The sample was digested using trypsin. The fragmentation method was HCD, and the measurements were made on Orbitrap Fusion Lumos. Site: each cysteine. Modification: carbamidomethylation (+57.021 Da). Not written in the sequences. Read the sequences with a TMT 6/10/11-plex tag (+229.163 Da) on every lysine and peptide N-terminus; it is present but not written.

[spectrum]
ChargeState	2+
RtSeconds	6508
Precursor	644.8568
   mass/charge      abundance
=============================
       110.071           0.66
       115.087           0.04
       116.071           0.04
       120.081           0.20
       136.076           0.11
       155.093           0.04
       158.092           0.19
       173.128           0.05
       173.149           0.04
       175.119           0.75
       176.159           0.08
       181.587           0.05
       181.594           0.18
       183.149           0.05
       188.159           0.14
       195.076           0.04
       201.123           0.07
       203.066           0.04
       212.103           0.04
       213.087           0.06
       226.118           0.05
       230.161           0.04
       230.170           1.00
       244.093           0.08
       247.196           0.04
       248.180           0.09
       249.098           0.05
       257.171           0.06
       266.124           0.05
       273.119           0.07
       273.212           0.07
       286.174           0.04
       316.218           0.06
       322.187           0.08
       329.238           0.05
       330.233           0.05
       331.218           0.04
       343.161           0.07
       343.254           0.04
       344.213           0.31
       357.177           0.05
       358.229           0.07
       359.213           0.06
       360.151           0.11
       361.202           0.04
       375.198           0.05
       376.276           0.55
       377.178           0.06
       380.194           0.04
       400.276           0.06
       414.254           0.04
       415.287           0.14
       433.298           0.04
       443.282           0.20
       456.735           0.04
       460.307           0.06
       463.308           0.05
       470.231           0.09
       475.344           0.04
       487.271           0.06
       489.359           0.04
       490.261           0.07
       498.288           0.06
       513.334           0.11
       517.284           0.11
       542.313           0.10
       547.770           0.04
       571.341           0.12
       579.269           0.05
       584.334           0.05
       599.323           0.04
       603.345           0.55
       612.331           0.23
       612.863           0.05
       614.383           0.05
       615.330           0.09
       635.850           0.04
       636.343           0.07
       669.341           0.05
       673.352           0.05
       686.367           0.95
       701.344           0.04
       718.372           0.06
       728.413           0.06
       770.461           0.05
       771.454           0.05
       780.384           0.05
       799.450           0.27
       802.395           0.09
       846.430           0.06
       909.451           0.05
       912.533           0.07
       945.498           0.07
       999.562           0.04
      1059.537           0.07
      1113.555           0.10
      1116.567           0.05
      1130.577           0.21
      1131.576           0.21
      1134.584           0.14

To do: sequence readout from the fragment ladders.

The precursor ion at m/z 644.8568 carries charge 2+, so its neutral mass is 1287.699 Da.

y ions, from the C-terminus, starting at water plus a proton (19.018):
y1 175.119: +156.101 = R
y3 377.178: +202.059 = a gap, perhaps A + M, or D + S
y4 490.261: +113.083 = L/I
y5 603.345: +113.084 = L/I
y6 718.372: +115.027 = D
y7 846.430: +128.058 = Q
y8 945.498: +99.068 = V
Mass difference, last y ion to MH+: 343.21 = N with the terminal +229.16

b ions in order from the N-terminus, measured from a proton (1.007):
b1 344.213: +343.206 = N with the terminal +229.16
b2 443.282: +99.069 = V
b3 571.341: +128.059 = Q
b4 686.367: +115.026 = D
b5 799.450: +113.083 = L/I
b6 912.533: +113.083 = L/I
b7 999.562: +87.029 = S
Step from the final b ion to the whole peptide (MH+ - H2O): 271.13 = a gap, perhaps D + R

From b 999.562, y 175.119 and the neutral mass: 115.03 = D

Calculated mass 1287.699 Da; matched peptide NVQDLLSDR. Caveat: nothing in these steps tells L from I.

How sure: 99%
Peaks accounted for: y1 175.119; y3 377.178; y4 490.261; y5 603.345; y6 718.372; y7 846.430; y8 945.498; b1 344.213; b2 443.282; b3 571.341; b4 686.367; b5 799.450; b6 912.533; b7 999.562; y1-NH3 158.092; y2-NH3 273.119; y3-NH3 360.151; y6-NH3 701.344; b4-NH3 669.341; a1 316.218; a2 415.287; a5 771.454; parent-H2O 2+ 635.850; parent-NH3 2+ 636.343; internal-VQD 343.161; internal-QDL 357.177; tag ion 230.170